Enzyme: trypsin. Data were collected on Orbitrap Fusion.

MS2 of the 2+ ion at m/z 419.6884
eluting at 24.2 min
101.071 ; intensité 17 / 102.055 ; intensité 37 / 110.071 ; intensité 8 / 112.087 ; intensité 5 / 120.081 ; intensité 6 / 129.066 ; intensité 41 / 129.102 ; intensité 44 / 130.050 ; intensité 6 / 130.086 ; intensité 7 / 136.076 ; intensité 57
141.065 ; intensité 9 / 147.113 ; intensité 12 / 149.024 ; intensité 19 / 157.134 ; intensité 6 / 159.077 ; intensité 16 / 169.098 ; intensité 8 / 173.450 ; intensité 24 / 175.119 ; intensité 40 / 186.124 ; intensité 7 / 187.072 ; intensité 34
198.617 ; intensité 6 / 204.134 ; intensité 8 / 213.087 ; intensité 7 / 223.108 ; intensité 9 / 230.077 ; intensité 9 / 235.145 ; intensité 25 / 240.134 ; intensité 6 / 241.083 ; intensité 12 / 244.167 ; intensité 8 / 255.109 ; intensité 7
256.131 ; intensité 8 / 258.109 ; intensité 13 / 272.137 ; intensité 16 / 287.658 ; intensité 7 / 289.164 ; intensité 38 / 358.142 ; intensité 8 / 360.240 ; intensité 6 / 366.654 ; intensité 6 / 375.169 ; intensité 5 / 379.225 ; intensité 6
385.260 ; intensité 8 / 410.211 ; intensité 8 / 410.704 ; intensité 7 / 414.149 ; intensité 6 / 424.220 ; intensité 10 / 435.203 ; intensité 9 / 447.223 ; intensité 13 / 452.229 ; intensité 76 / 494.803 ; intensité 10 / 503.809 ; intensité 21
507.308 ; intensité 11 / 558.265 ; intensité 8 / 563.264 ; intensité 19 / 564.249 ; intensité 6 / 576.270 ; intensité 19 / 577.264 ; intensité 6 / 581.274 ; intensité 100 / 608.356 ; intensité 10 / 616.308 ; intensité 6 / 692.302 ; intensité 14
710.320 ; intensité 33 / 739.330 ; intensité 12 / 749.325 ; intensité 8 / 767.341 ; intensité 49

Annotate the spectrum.
y1	175.119
y2	289.164
y3	452.229
y4	581.274
y5	710.320
y6	767.341
b2	129.066
b3	258.109
y2-NH3	272.137
y3-NH3	435.203
y4-H2O	563.264
y4-NH3	564.249
y5-H2O	692.302
y6-H2O	749.325
y6-H2O++	375.169
a2	101.071
internal-GE-CO	159.077
internal-GE	187.072
immonium E	102.055
immonium R-NH3	112.087
immonium Y	136.076

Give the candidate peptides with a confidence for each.
AGEEYNR
P(correct): 0.99

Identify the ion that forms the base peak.
The signal at m/z 581.274 is annotated y4: the last 4 residues (EYNR), charge 1+.

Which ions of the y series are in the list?
y1, y2, y3, y4, y5 and y6.

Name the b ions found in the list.
b2 and b3.